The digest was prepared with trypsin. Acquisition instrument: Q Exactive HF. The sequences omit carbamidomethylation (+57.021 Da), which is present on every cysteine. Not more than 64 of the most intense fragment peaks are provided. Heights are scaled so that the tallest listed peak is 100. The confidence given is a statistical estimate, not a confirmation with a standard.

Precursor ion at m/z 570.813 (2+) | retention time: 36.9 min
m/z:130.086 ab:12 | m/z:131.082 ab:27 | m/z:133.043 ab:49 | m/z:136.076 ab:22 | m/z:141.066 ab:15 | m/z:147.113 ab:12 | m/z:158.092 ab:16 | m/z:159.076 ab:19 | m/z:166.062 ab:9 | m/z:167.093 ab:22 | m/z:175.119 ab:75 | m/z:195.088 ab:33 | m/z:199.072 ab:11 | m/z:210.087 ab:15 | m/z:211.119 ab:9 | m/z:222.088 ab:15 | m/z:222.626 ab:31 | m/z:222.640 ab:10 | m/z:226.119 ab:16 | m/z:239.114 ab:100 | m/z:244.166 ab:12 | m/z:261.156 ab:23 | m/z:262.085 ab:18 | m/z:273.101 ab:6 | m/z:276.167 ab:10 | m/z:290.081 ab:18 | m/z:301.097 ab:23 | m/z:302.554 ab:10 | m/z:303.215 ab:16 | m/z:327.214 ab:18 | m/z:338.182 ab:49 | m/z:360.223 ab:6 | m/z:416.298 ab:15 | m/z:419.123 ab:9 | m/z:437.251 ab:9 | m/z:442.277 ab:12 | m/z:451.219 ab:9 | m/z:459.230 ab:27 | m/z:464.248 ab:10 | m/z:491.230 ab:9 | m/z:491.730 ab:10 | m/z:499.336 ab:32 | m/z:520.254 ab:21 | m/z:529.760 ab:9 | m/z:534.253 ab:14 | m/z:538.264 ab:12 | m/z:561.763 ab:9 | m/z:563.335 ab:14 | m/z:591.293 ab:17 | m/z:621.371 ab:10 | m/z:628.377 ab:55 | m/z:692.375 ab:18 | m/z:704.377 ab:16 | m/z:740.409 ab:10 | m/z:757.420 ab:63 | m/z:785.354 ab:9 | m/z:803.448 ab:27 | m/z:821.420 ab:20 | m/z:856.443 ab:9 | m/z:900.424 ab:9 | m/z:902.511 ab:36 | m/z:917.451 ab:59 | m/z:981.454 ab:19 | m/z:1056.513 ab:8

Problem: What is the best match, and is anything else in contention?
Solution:
- THVVLACVNK (prob. 99%)

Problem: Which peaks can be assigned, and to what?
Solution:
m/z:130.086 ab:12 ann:y(1)-17 | m/z:131.082 ab:27 ann:? | m/z:133.043 ab:49 ann:immonium C(cam) | m/z:136.076 ab:22 ann:? | m/z:141.066 ab:15 ann:? | m/z:147.113 ab:12 ann:y(1) | m/z:158.092 ab:16 ann:? | m/z:159.076 ab:19 ann:? | m/z:166.062 ab:9 ann:? | m/z:167.093 ab:22 ann:? | m/z:175.119 ab:75 ann:? | m/z:195.088 ab:33 ann:? | m/z:199.072 ab:11 ann:? | m/z:210.087 ab:15 ann:? | m/z:211.119 ab:9 ann:a(2) | m/z:222.088 ab:15 ann:? | m/z:222.626 ab:31 ann:? | m/z:222.640 ab:10 ann:? | m/z:226.119 ab:16 ann:? | m/z:239.114 ab:100 ann:b(2) | m/z:244.166 ab:12 ann:? | m/z:261.156 ab:23 ann:y(2) | m/z:262.085 ab:18 ann:? | m/z:273.101 ab:6 ann:? | m/z:276.167 ab:10 ann:? | m/z:290.081 ab:18 ann:? | m/z:301.097 ab:23 ann:? | m/z:302.554 ab:10 ann:? | m/z:303.215 ab:16 ann:? | m/z:327.214 ab:18 ann:? | m/z:338.182 ab:49 ann:b(3) | m/z:360.223 ab:6 ann:y(3) | m/z:416.298 ab:15 ann:? | m/z:419.123 ab:9 ann:? | m/z:437.251 ab:9 ann:b(4) | m/z:442.277 ab:12 ann:? | m/z:451.219 ab:9 ann:? | m/z:459.230 ab:27 ann:? | m/z:464.248 ab:10 ann:? | m/z:491.230 ab:9 ann:? | m/z:491.730 ab:10 ann:? | m/z:499.336 ab:32 ann:? | m/z:520.254 ab:21 ann:y(4) | m/z:529.760 ab:9 ann:? | m/z:534.253 ab:14 ann:? | m/z:538.264 ab:12 ann:? | m/z:561.763 ab:9 ann:? | m/z:563.335 ab:14 ann:? | m/z:591.293 ab:17 ann:y(5) | m/z:621.371 ab:10 ann:b(6) | m/z:628.377 ab:55 ann:? | m/z:692.375 ab:18 ann:? | m/z:704.377 ab:16 ann:y(6) | m/z:740.409 ab:10 ann:? | m/z:757.420 ab:63 ann:? | m/z:785.354 ab:9 ann:? | m/z:803.448 ab:27 ann:y(7) | m/z:821.420 ab:20 ann:? | m/z:856.443 ab:9 ann:? | m/z:900.424 ab:9 ann:? | m/z:902.511 ab:36 ann:y(8) | m/z:917.451 ab:59 ann:? | m/z:981.454 ab:19 ann:? | m/z:1056.513 ab:8 ann:?

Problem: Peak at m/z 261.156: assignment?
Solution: Assignment for m/z 261.156: y(2), i.e. the last 2 residues (NK), charge 1+.

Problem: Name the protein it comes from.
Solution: Proteasome subunit alpha type (KK1_026849, A0A151S900), residues 42 to 51 (other genes whose proteins hold it: 1).